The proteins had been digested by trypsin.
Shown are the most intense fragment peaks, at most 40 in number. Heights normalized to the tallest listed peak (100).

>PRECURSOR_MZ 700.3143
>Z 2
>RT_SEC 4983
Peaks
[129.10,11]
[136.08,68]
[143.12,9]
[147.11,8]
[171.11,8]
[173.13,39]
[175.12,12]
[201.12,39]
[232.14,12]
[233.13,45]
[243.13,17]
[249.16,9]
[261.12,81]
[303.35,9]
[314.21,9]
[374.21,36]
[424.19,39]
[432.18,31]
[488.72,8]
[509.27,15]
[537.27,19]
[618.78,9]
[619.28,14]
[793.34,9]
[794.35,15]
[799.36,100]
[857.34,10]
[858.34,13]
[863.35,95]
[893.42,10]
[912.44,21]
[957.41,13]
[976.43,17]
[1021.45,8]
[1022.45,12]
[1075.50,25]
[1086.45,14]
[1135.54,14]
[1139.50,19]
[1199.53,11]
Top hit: YPYLPM(+15.99)EEEGR [near certain, 99%]
Formula: C62H90N14O21S
Error: +1.1 ppm
Backbone bonds with an ion: 6 of 10
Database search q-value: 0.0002
Observed mass: 1398.614 Da
Stretches of unproven order: P5-E9
Assignments: 175.12 -> y1, 232.14 -> y2, 863.35 -> y7, 432.18 -> y7(2+), 976.43 -> y8, 488.72 -> y8(2+), 1139.50 -> y9, 618.78 -> y10(2+), 261.12 -> b2, 424.19 -> b3, 537.27 -> b4, 799.36 -> y7-CH4SO, 912.44 -> y8-CH4SO, 1075.50 -> y9-CH4SO, 233.13 -> a2, 509.27 -> a4, 374.21 -> PYL internal, 136.08 -> immonium Y, 619.28 -> y10(2+) iso1